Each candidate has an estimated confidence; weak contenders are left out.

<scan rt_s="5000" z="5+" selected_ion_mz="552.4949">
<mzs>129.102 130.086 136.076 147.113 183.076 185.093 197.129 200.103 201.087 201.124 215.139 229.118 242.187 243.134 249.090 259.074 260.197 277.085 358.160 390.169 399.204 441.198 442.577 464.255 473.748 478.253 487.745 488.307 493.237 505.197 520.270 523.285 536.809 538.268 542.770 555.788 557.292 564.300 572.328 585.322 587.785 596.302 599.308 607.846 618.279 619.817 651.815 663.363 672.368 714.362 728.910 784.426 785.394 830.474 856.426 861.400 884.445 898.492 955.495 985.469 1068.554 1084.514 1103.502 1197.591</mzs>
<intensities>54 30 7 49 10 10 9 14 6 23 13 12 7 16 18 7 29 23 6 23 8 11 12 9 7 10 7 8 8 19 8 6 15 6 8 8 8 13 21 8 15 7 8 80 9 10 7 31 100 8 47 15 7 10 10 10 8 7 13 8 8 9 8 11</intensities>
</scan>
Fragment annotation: {"y12 2+": 672.368, "y11 2+": 607.846, "y1-H2O": 129.102, "y1": 147.113, "y13 2+": 728.910, "y12-H2O 2+": 663.363, "y1-NH3": 130.086, "y2": 260.197, "b2": 277.085, "b3": 390.169, "internal-ID-CO": 201.124, "y10 2+": 572.328, "b4": 505.197, "a2": 249.090, "internal-EI": 243.134, "y9 2+": 536.809, "y14-NH3 2+": 784.426, "b10 2+": 587.785, "internal-AQ": 200.103, "internal-EI-CO": 215.139, "internal-ID": 229.118, "b4-CH4SO": 441.198, "b7": 861.400, "y7": 830.474, "internal-EA-H2O": 183.076, "b5": 618.279, "y5-H2O": 585.322, "y4": 488.307, "b11 2+": 651.815, "b8 2+": 487.745, "b2-H2O": 259.074, "y2-H2O": 242.187, "internal-EID": 358.160, "internal-EA": 201.087}
Match: M[Oxidation]EIDLKDLEAQIEAANKARDEVIK
Confidence: confident
Alternatives: none found
Modifications: oxidation on M1
Chemical formula: C117H200N32O42S
Theoretical neutral mass: 2757.4219 Da
Share of listed intensity explained: 74%
Backbone bonds with an ion: 16 of 23
Organism: Homo sapiens
Neutral mass: 2757.438 Da
Residues the ladder does not order: M1-E2, K6-D7, E9-A10, N16-K17, A18-D20, E21-V22

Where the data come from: Sample species: Homo sapiens. Sample conditions: clinical group: histologically normal; time: fetal; material: liver; extract: basic reversed-phase peptide fractionation; method: basic reversed-phase fractionation, LTQ Orbitrap Elite; fraction: 32. The digestion used trypsin. Fragmentation technique: HCD.